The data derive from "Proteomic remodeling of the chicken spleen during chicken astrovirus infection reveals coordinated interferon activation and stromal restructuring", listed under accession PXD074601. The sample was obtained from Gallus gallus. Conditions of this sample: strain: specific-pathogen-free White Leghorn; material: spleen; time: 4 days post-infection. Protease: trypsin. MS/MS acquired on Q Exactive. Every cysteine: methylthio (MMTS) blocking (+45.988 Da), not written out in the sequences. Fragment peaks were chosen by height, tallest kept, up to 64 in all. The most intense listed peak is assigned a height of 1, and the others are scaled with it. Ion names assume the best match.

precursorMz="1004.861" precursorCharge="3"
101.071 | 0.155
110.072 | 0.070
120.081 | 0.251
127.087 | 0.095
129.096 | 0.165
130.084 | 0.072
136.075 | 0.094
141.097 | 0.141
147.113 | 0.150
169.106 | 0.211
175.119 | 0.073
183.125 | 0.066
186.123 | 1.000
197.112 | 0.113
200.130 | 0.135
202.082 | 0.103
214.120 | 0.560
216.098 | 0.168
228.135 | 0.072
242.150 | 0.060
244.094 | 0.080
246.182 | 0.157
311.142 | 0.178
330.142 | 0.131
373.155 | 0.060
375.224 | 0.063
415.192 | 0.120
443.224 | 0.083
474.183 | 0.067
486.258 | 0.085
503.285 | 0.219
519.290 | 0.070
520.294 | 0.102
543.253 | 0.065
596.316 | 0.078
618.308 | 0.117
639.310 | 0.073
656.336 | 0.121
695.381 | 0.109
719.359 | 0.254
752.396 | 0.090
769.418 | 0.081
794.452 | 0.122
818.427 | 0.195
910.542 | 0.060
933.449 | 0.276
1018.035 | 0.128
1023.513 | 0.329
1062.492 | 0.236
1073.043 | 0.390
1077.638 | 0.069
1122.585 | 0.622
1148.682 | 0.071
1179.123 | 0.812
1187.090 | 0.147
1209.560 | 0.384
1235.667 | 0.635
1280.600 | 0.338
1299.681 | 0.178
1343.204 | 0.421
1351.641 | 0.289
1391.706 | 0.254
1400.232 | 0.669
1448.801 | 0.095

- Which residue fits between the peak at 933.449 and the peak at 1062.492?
  The spacing of 129.043 matches glutamate (E), whose residue mass is 129.043.

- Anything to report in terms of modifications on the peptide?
  No modification to report.

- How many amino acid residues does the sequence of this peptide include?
  Peptide length = 27 residues.

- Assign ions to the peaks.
  147.113 is y1; 246.182 is y2; 375.224 is y3; 503.285 is y4; 618.308 is y5; 719.359 is y6; 818.427 is y7; 933.449 is y8; 1062.492 is y9; 1209.560 is y10; 1280.600 is y11; 1351.641 is y12; 1023.513 is y18++; 1073.043 is y19++; 1122.585 is y20++; 1179.123 is y21++; 1235.667 is y22++; 1299.681 is y23++; 1343.204 is y24++; 1400.232 is y25++; 214.120 is b2; 415.192 is b4; 543.253 is b5; 656.336 is b6; 769.418 is b7; 130.084 is y1-NH3; 486.258 is y4-NH3; 1391.706 is y25-NH3++; 639.310 is b6-NH3; 752.396 is b7-NH3; 186.123 is a2; 202.082 is int NS; 216.098 is int SQ; 228.135 is int LN; 242.150 is int QL; 244.094 is int DQ; 330.142 is int NSQ; 443.224 is int NSQL; 474.183 is int TDQE; 101.071 is immonium Q; 120.081 is immonium F

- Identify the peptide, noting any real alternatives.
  {"NVNSQLLVVRPDLNVAAFEDVTDQEVK": "firm, 99%"}

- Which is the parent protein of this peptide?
  Interleukin-18 (IL18, Q8QFQ8), residues 41 to 67 (shared; other genes: 3).

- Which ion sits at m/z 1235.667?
  That's y22++ at m/z 1235.667, in other words the last 22 residues (LLVVRPDLNVAAFEDVTDQEVK), charge 2+.

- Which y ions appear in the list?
  y1, y2, y3, y4, y5, y6, y7, y8, y9, y10, y11, y12, y18, y19, y20, y21, y22, y23, y24 and y25.

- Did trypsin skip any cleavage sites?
  The peptide contains none.